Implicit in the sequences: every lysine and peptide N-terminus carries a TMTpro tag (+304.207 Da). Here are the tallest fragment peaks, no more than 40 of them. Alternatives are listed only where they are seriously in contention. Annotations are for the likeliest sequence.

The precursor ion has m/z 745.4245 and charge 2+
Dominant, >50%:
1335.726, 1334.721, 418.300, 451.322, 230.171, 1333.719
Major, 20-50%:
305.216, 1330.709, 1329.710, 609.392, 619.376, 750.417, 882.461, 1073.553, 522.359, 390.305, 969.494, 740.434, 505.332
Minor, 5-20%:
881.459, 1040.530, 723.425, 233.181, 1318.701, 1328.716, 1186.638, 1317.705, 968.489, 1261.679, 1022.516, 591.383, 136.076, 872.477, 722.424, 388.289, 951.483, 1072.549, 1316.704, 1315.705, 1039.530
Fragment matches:
451.32 → y1
522.36 → y2
609.39 → y3
740.43 → y4
1072.55 → y7
418.30 → b1
505.33 → b2
619.38 → b3
750.42 → b4
881.46 → b5
968.49 → b6
1039.53 → b7
722.42 → y4-H2O
390.31 → a1
591.38 → a3
305.22 → intact tag
Plausible peptides: {"LSNMMSAK": "almost certain, 99%"}
PTMs: only the fixed ones
Molecular formula: C51[13C]14H114N12[15N]4O18S2
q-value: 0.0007
Protein: Sphingosine-1-phosphate lyase 1 (Sgpl1, Q8R0X7)
Organism: Mus musculus

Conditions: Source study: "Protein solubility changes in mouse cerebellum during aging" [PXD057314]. Species of origin: Mus musculus. Experimental condition: run type: fraction series; material: cerebellum; fraction: 30. The enzyme used for digestion was trypsin. Instrument: Orbitrap Exploris 480, HCD.